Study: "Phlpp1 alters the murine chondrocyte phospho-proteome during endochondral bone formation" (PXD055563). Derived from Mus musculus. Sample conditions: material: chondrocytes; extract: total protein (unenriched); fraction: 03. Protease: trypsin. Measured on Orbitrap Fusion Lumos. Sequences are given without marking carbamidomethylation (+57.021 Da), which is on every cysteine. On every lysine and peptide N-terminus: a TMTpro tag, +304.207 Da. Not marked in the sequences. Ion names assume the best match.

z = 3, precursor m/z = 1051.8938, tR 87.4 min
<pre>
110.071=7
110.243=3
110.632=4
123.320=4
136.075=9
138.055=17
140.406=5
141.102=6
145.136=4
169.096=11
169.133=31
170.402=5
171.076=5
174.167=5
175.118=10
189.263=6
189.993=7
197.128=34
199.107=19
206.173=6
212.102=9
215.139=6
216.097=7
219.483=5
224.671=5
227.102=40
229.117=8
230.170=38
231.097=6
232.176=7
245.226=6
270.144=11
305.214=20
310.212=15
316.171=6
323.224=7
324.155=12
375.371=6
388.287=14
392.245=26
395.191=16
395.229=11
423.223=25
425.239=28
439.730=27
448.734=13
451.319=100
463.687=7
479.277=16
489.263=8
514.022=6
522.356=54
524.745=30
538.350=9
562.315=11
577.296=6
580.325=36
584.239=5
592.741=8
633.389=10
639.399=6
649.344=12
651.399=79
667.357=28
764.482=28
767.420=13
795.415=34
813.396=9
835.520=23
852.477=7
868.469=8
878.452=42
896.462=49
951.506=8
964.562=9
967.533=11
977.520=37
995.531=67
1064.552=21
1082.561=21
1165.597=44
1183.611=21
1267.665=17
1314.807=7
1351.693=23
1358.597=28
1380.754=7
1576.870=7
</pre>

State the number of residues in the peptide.
25 residues long.

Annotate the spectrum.
141.10 -> int. PA-CO | 169.10 -> int. PA | 169.13 -> int. PV-CO | 197.13 -> int. PV | 199.11 -> int. TP | 216.10 -> int. SQ | 227.10 -> int. PE | 229.12 -> int. ID | 231.10 -> int. TE | 270.14 -> int. TPA | 305.21 -> intact tag | 310.21 -> int. PVI | 324.16 -> int. PEP | 392.25 -> b1 | 395.19 -> int. PAPE | 423.22 -> int. PEPV | 425.24 -> int. PVID | 451.32 -> y1 | 479.28 -> b2 | 522.36 -> y2 | 562.32 -> b3-H2O | 580.33 -> b3 | 633.39 -> y3-H2O | 649.34 -> b4-H2O | 651.40 -> y3 | 667.36 -> b4 | 764.48 -> y4 | 767.42 -> a5 | 795.42 -> b5 | 835.52 -> y5 | 868.47 -> a6 | 878.45 -> b6-H2O | 896.46 -> b6 | 964.56 -> y6 | 967.53 -> a7 | 977.52 -> b7-H2O | 995.53 -> b7 | 1064.55 -> b8-H2O | 1082.56 -> b8 | 1165.60 -> b9-H2O | 1183.61 -> b9 | 1267.67 -> y9 | 1351.69 -> b11 | 1380.75 -> y10 | 1576.87 -> y12

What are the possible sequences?
SSTSQTVSTPAPEPVIDSTEAIEAK
Conf.: firm

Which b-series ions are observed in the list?
b1, b2, b3, b4, b5, b6, b7, b8, b9 and b11.

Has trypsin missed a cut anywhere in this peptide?
No missed sites.